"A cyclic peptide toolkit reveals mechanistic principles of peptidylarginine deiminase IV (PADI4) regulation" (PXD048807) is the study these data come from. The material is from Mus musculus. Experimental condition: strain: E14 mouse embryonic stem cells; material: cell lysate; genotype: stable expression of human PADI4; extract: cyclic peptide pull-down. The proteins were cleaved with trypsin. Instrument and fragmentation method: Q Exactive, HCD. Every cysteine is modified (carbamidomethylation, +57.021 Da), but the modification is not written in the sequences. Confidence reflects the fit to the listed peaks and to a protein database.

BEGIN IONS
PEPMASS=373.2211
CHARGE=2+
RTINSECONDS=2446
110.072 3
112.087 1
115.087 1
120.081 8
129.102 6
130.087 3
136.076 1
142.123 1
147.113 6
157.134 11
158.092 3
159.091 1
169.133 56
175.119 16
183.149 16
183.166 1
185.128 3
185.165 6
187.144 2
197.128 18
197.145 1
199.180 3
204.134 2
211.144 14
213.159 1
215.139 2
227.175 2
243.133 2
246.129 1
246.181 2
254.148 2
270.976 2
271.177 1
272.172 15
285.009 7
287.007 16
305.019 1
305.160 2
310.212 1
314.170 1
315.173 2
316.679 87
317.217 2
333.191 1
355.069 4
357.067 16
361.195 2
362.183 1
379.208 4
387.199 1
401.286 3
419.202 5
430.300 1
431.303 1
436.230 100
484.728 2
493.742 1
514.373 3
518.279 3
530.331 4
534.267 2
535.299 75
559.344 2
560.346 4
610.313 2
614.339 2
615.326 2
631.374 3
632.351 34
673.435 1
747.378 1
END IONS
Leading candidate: LPVGGFR - very strong
Molecular formula: C35H56N10O8; Theoretical neutral mass: 744.4283 Da; Share of listed intensity explained: 72%; Backbone bonds with an ion: 5 of 6; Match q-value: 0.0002; Stretches of unproven order: G5-F6
Peaks accounted for: 112.09 [imm. R-NH3]; 120.08 [imm. F]; 158.09 [y1-NH3+]; 169.13 [int. PV-CO]; 175.12 [y1+]; 183.15 [a2+]; 197.13 [int. PV]; 211.14 [b2+]; 254.15 [int. PVG]; 305.16 [y2-NH3+]; 310.21 [b3+]; 316.68 [y6++]; 362.18 [y3-NH3+]; 379.21 [y3+]; 419.20 [y4-NH3+]; 436.23 [y4+]; 535.30 [y5+]; 615.33 [y6-NH3+]; 632.35 [y6+]